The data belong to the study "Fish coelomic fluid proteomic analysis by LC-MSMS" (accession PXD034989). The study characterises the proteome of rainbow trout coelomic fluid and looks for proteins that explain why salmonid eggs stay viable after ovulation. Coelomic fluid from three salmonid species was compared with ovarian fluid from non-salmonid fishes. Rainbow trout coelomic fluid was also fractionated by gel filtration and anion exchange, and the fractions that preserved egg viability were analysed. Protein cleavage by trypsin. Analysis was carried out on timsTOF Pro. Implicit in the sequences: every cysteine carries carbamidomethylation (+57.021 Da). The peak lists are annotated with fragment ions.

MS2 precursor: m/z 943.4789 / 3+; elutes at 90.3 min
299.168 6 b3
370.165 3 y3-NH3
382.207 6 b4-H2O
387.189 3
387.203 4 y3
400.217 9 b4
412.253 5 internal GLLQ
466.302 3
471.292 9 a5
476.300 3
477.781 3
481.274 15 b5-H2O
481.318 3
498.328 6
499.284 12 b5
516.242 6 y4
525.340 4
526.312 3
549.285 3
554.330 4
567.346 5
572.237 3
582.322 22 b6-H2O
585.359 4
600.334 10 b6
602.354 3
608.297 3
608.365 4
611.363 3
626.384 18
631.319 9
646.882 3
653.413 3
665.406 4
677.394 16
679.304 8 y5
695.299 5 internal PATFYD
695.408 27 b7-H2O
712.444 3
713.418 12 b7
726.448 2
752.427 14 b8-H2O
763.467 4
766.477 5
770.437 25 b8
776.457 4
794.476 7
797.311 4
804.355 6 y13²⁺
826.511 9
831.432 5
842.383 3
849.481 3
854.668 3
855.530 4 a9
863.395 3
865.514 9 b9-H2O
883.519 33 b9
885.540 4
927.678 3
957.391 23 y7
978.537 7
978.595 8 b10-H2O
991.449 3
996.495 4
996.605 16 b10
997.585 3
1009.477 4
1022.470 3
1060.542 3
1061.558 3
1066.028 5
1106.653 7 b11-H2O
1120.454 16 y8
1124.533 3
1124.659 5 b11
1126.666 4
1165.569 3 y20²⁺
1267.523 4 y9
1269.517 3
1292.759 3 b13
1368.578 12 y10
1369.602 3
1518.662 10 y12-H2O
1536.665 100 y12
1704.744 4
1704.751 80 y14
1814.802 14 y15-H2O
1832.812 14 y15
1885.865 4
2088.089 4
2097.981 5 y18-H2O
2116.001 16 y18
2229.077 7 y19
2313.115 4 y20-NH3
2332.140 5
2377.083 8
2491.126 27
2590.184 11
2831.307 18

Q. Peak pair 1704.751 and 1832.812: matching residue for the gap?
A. A residue mass of 128.059, that of glutamine (Q), matches the observed gap of 128.061.

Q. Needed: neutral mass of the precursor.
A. Neutral mass: 2827.415 Da; formula: (m/z − 1.00728) × 3.

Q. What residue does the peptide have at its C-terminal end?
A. R, arginine.

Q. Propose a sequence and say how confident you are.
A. AVQTVTIGLLQPAPATFYDYYEPDR
ID confidence: 99%
Competing matches: n/a

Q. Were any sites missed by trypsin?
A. None.